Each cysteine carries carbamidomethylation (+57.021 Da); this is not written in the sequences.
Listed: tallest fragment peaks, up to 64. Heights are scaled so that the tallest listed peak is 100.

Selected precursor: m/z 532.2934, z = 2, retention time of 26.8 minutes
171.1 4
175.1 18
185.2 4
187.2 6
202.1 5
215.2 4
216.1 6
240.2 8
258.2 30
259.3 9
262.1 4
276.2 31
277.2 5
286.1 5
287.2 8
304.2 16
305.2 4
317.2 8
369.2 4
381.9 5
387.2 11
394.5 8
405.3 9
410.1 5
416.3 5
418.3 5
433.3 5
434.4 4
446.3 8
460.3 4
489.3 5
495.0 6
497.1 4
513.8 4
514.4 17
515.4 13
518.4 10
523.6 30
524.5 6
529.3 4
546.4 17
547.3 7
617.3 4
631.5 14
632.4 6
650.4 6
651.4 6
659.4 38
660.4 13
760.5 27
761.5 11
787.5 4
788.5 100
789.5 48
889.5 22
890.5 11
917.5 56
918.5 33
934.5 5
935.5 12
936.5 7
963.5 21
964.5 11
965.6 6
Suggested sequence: FREIIEEK
Probability correct: 99%
Modified residues: none
Monoisotopic mass: 1062.5710 Da
Intensity explained: 67%
Backbone bonds with an ion: 6 of 7
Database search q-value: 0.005
Precursor neutral mass: 1062.572 Da
Identified fragments: b6 (788.5), b7 (917.5), b6 13C (789.5), b5 (659.4), b7 13C (918.5), y2 or a2 (276.2), y2-18 (258.2), prec-18^2 (523.6), y6 (760.5), a7 (889.5), b4 (546.4), b2 (304.2), y5 (631.5), b5 13C (660.4), y3-18 (387.2), y6 13C (761.5), y4 (518.4), y3 or a3 (405.3), b2-17 (287.2), b4 13C (547.3), y5 13C (632.4), b2-18 (286.1), b3-17 (416.3), b3 (433.3), b4-17 (529.3)

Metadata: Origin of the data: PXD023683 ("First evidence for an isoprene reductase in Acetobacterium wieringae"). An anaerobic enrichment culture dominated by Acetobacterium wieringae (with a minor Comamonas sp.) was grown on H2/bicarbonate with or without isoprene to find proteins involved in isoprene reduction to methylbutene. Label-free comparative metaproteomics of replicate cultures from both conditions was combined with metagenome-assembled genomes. Cleaved with trypsin. Which instrument and fragmentation? Orbitrap Fusion Lumos and HCD. The fragment scans are low resolution (about ±0.5 m/z).